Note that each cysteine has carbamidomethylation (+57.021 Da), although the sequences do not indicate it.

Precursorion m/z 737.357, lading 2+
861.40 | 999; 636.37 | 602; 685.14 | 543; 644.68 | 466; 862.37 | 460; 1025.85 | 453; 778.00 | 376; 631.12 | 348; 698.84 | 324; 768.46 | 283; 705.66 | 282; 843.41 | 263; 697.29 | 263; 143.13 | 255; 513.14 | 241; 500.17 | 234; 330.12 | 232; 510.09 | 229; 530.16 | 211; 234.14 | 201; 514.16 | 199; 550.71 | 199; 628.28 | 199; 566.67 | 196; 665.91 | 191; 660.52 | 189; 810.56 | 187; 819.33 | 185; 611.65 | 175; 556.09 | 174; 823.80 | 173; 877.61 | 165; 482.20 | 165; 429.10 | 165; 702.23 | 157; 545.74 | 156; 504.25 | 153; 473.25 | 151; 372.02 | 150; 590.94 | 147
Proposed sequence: GIEEAIPGDDKDSK
P(correct): 90%
Modifications: none
Elemental formula: C61H100N16O26
Calculated mass: 1472.6995 Da
Explained intensity: 26%
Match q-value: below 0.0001
Species: Trichodesmium erythraeum
Observed mass: 1472.699 Da
Order taken from the database: G1-E4, P7-D12, S13-K14
Peak identities:
861.40 | 999 (y8+); 636.37 | 602 (?); 685.14 | 543 (?); 644.68 | 466 (?); 862.37 | 460 (y8+ M+1); 1025.85 | 453 (?); 778.00 | 376 (?); 631.12 | 348 (?); 698.84 | 324 (?); 768.46 | 283 (?); 705.66 | 282 (?); 843.41 | 263 (y8-H2O+); 697.29 | 263 (?); 143.13 | 255 (a2+); 513.14 | 241 (?); 500.17 | 234 (b5+); 330.12 | 232 (?); 510.09 | 229 (?); 530.16 | 211 (?); 234.14 | 201 (y2+); 514.16 | 199 (?); 550.71 | 199 (?); 628.28 | 199 (?); 566.67 | 196 (?); 665.91 | 191 (?); 660.52 | 189 (?); 810.56 | 187 (?); 819.33 | 185 (?); 611.65 | 175 (?); 556.09 | 174 (?); 823.80 | 173 (?); 877.61 | 165 (?); 482.20 | 165 (b5-H2O+); 429.10 | 165 (b4+); 702.23 | 157 (?); 545.74 | 156 (?); 504.25 | 153 (?); 473.25 | 151 (?); 372.02 | 150 (?); 590.94 | 147 (?)

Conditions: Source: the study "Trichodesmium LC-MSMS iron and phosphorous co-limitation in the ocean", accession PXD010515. This sample is of Trichodesmium erythraeum IMS101 origin. Sample conditions: strain: IMS101. Proteolysis: trypsin. The instrument was Orbitrap Fusion. Low-resolution MS/MS; allow 0.5 m/z on fragment masses.